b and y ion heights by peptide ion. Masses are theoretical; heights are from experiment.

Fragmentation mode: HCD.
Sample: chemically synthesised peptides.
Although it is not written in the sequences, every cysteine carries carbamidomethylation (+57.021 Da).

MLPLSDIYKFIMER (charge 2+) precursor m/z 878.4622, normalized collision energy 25
175.119	2	y1
245.132	4	b2
342.185	2	b3
651.332	2	y10++
695.354	3	y5
756.400	100	y12++
812.942	4	y13++
823.449	2	y6
986.513	5	y7
1099.597	2	y8
1214.624	3	y9
1301.656	5	y10
1414.740	2	y11
1511.793	8	y12

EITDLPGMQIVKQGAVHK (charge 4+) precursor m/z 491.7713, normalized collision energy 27
147.113	6	y1
243.134	6	b2
284.172	4	y2
369.893	1	y10+++
383.240	2	y3
384.230	4	y7++
433.764	7	y8++
464.931	100	y13+++
490.306	15	y9++
502.626	12	y14+++
511.299	5	y5
572.293	9	b5
574.650	2	y16+++
619.856	7	y11++
639.357	9	y6
648.366	29	y12++
669.345	1	b6
696.893	89	y13++
726.367	4	b7
727.390	2	b13++
753.435	9	y14++
767.452	6	y7
810.948	2	y15++
866.521	3	y8
979.605	1	y9

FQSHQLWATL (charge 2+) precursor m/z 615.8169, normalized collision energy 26
132.102	16	y1
233.150	99	y2
276.134	11	b2
304.187	10	y3
371.188	2	b6++
464.227	18	b7++
490.266	5	y4
499.746	32	b8++
550.270	33	b9++
628.284	14	b5
741.368	46	b6
868.468	1	y7
927.447	56	b7
955.500	7	y8
998.484	100	b8
1099.532	14	b9

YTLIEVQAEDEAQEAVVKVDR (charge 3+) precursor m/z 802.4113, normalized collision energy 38
175.119	100	y1
265.118	54	b2
290.146	24	y2
378.202	19	b3
389.214	36	y3
458.267	5	y8++
517.309	60	y4
522.296	6	y9++
557.814	6	y10++
616.378	59	y5
622.336	5	y11++
679.849	6	y12++
715.446	33	y6
744.370	5	y13++
779.889	6	y14++
786.483	67	y7
915.526	65	y8
1043.584	41	y9
1114.621	48	y10
1243.664	30	y11
1358.691	30	y12
1487.734	24	y13
1558.771	29	y14
1686.829	6	y15

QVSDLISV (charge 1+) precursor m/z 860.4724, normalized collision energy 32
205.118	8	y2
228.134	47	b2
315.166	18	b3
430.193	82	b4
543.277	100	b5
656.361	26	b6
743.393	5	b7

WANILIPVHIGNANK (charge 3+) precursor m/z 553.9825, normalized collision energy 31
147.113	3	y1
258.124	24	b2
261.156	4	y2
332.193	2	y3
372.167	18	b3
377.204	23	y7++
426.738	2	y8++
475.264	68	y9++
485.251	4	b4
503.257	19	y5
531.806	20	y10++
588.348	6	y11++
598.335	3	b5
616.341	18	y6
644.890	4	y12++
701.912	3	y13++
711.419	1	b6
737.430	3	y14++
753.400	21	y7
852.469	5	y8
949.521	100	y9
1062.605	13	y10
1175.690	10	y11

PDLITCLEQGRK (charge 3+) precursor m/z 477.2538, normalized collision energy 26
147.113	14	y1
213.087	40	b2
326.171	25	b3
360.235	12	y3
365.714	5	y6++
439.255	9	b4
445.729	15	y7++
488.294	29	y4
496.253	58	y8++
540.303	9	b5
552.795	47	y9++
609.337	100	y10++
617.337	34	y5
666.851	98	y11++
700.333	14	b6
730.421	20	y6
813.417	5	b7
890.451	14	y7
991.499	20	y8

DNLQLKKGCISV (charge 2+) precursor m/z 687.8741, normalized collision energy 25
118.086	2	y1
205.118	25	y2
230.077	100	b2
318.202	8	y3
343.161	54	b3
449.261	3	b8++
471.220	38	b4
478.233	3	y4
516.797	21	y9++
529.277	10	b9++
535.254	4	y5
573.339	51	y10++
584.304	26	b5
585.819	63	b10++
629.335	43	b11++
630.361	95	y11++
663.349	37	y6
791.444	43	y7
840.494	10	b7
897.515	7	b8
904.528	48	y8
1032.587	20	y9
1057.546	8	b9
1145.671	3	y10
1170.630	5	b10

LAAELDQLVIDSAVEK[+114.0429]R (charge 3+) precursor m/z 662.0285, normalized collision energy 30
175.119	17	y1
185.128	68	b2
256.166	21	b3
385.208	12	b4
402.222	4	y6++
417.257	29	y2
516.278	9	y8++
546.299	47	y3
645.368	50	y4
716.405	32	y5
741.378	34	b7
743.897	11	y12++
800.439	13	y13++
803.437	50	y6
854.462	34	b8
900.479	21	y15++
918.464	100	y7
953.530	24	b9
1031.548	94	y8
1130.616	44	y9
1243.700	9	y10

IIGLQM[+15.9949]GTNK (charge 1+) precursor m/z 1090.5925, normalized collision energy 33
227.175	22	b2
261.156	17	y2
284.197	100	b3
397.281	44	b4
419.225	92	y4
525.340	36	b5
566.260	100	y5
672.375	15	b6
694.319	46	y6
807.403	20	y7
864.424	90	y8
977.508	24	y9

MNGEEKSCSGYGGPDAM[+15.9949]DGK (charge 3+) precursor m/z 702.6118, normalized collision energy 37
147.113	11	y1
204.134	82	y2
246.091	47	b2
303.112	15	b3
319.161	45	y3
375.160	83	y7++
403.671	22	y8++
432.155	10	b4
466.197	37	y4
537.234	65	y5
561.197	11	b5
652.261	44	y6
689.292	5	b6
749.313	53	y7
773.319	6	y15++
776.324	8	b7
806.335	44	y8
863.356	100	y9
930.872	9	y18++
1026.420	16	y10
1080.408	14	b10
1083.441	12	y11
1170.473	12	y12
1330.504	5	y13
1417.536	10	y14

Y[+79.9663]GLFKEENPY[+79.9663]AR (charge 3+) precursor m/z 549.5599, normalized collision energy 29
175.119	11	y1
246.156	5	y2
293.623	93	y4++
301.058	22	b2
414.142	17	b3
489.186	19	y3
543.734	22	y8++
586.238	100	y4
617.269	29	y9++
673.811	11	y10++
700.281	20	y5
701.262	3	b10++
702.321	5	y11++
818.348	4	b6
947.391	23	b7
958.367	6	y7
1061.434	15	b8

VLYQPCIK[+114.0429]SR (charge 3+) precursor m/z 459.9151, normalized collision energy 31
175.119	4	y1
213.160	13	b2
262.151	10	y2
376.223	3	b3
389.205	1	y5++
504.282	25	b4
617.373	21	y4
777.404	15	y5
874.449	100	b7
1002.515	3	y7

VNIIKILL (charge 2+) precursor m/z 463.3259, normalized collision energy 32
132.102	26	y1
214.119	100	b2
245.186	15	y2
327.203	24	b3
440.287	8	b4
486.365	40	y4
599.449	37	y5
681.466	16	b6
712.533	11	y6
826.576	8	y7